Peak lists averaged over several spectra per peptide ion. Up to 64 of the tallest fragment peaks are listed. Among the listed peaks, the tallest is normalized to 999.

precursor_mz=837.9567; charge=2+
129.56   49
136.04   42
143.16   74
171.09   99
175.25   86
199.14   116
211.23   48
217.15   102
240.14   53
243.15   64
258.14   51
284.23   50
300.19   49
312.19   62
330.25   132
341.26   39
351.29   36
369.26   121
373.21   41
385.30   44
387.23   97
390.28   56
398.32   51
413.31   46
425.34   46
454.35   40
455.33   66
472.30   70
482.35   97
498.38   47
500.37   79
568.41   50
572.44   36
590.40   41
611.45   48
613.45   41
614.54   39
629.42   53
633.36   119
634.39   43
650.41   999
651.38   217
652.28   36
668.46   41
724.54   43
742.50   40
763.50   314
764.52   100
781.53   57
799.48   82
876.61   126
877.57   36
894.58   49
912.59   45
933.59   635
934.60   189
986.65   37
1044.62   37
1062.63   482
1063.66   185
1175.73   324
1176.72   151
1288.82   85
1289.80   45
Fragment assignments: 136.04 Imm-Y; 143.16 a2; 171.09 b2; 175.25 y1; 240.14 b3-H2O; 258.14 b3; 369.26 b4-H2O; 373.21 y3-NH3; 387.23 b4; 390.28 y3; 472.30 a5; 482.35 b5-H2O; 500.37 b5; 613.45 b6; 633.36 y5-NH3; 634.39 y5-NH3 M+1; 650.41 y5; 651.38 y5 M+1; 724.54 b7-H2O; 742.50 b7; 763.50 y6; 764.52 y6 M+1; 781.53 b8-H2O; 799.48 b8; 876.61 y7; 877.57 y7 M+1; 894.58 b9-H2O; 912.59 b9; 933.59 y8; 934.60 y8 M+1; 1044.62 y9-H2O; 1062.63 y9; 1063.66 y9 M+1; 1175.73 y10; 1176.72 y10 M+1; 1288.82 y11; 1289.80 y11 M+1
Top candidate: GISELLEGLIPYSQR
Match confidence: 99%
Formula: C75H123N19O24; Calculated mass: 1673.8988 Da; Explained intensity: 79%; Residues the ladder does not order: G1-I2, P11-Y12, S13-Q14

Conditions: The biological material was derived from Zea mays. Dissociation method: HCD. Fragment tolerance: 0.5 m/z.